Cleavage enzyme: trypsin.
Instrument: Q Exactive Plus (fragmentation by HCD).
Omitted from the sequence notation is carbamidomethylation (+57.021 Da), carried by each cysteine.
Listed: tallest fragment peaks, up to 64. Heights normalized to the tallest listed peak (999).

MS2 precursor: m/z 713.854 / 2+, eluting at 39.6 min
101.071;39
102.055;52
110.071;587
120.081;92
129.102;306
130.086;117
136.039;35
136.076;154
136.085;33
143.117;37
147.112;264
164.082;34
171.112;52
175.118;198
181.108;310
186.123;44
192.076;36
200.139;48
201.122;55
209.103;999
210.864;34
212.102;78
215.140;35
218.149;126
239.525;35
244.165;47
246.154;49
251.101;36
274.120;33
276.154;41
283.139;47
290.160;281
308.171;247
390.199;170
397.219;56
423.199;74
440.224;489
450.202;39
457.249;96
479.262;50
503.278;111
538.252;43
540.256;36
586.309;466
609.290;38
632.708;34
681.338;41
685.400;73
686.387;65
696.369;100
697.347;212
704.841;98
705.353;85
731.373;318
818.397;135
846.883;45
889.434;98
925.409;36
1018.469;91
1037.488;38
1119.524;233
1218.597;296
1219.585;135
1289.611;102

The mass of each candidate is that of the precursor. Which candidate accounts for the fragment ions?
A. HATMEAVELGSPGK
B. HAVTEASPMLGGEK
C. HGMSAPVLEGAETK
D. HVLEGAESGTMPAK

HAVTEASPMLGGEK, labeled B.

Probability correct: 99%
Fragment annotation:
- 147.112: y1
- 276.154: y2
- 390.199: y4
- 503.278: y5
- 731.373: y7
- 818.397: y8
- 889.434: y9
- 1018.469: y10
- 1119.524: y11
- 1218.597: y12
- 1289.611: y13
- 209.103: b2
- 308.171: b3
- 538.252: b5
- 609.290: b6
- 1037.488: b10
- 129.102: y1-H2O
- 130.086: y1-NH3
- 290.160: b3-H2O
- 181.108: a2
- 704.841: parent-H2O 2+
- 705.353: parent-NH3 2+
- 143.117: AV-CO internal
- 171.112: AV internal
- 201.122: VT internal
- 102.055: E immonium
- 110.071: H immonium